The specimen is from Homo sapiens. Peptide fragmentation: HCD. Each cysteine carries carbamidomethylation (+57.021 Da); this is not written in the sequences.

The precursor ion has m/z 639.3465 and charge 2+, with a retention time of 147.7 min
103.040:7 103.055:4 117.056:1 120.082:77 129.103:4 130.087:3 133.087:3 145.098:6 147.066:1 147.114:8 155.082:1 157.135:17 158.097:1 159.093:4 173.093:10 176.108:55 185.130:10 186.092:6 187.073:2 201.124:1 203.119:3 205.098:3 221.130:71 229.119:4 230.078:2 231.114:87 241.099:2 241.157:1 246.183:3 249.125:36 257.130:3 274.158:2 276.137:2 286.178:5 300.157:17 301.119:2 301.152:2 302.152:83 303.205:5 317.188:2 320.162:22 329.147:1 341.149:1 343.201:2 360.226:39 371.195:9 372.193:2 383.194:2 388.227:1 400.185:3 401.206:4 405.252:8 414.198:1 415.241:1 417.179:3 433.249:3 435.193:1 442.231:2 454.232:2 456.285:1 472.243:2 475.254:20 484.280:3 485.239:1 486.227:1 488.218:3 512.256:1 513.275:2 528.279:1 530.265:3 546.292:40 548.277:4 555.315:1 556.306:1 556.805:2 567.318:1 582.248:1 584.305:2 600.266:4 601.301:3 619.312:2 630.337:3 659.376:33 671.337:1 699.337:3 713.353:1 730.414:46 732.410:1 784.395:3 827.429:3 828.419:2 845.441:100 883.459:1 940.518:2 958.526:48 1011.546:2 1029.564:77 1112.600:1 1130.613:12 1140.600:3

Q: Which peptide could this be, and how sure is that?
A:
1. FTALDALADGGVK (99%)

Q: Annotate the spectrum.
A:
y1	147.114
y2	246.183
y3	303.205
y4	360.226
y5	475.254
y6	546.292
y7	659.376
y8	730.414
y9	845.441
y10	958.526
y11	1029.564
y12	1130.613
b2	249.125
b3	320.162
b4	433.249
b5	548.277
b6	619.312
y1-H2O	129.103
y1-NH3	130.087
y3-NH3	286.178
y4-NH3	343.201
y6-H2O	528.279
y9-H2O	827.429
y9-NH3	828.419
y10-H2O	940.518
y11-H2O	1011.546
y12-H2O	1112.600
y12-H2O(2+)	556.805
b2-H2O	231.114
b3-H2O	302.152
b4-H2O	415.241
b5-H2O	530.265
b6-H2O	601.301
a2	221.130
a4	405.252
precursor-H2O(2+)	630.337
internal-TA-CO	145.098
internal-TA-H2O	155.082
internal-AL-CO	157.135
internal-TA	173.093
internal-AL	185.130
internal-DA	187.073
internal-LD-CO	201.124
internal-LD	229.119
internal-DGG	230.078
internal-ALD	300.157
internal-DGGV	329.147
internal-ALDA	371.195
internal-TALD	401.206
Imm-F	120.082

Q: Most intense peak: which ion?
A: Peak m/z 845.441 -> y9: the last 9 residues (DALADGGVK), charge 1+.

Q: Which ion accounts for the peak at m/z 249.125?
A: At m/z 249.125 the ion is b2, which denotes the first 2 residues (FT), charge 1+.

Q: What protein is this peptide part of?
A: Pyrroline-5-carboxylate reductase 1, mitochondrial (PYCR1, P32322), residues 182 to 194.

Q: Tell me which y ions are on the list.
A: y1, y2, y3, y4, y5, y6, y7, y8, y9, y10, y11 and y12.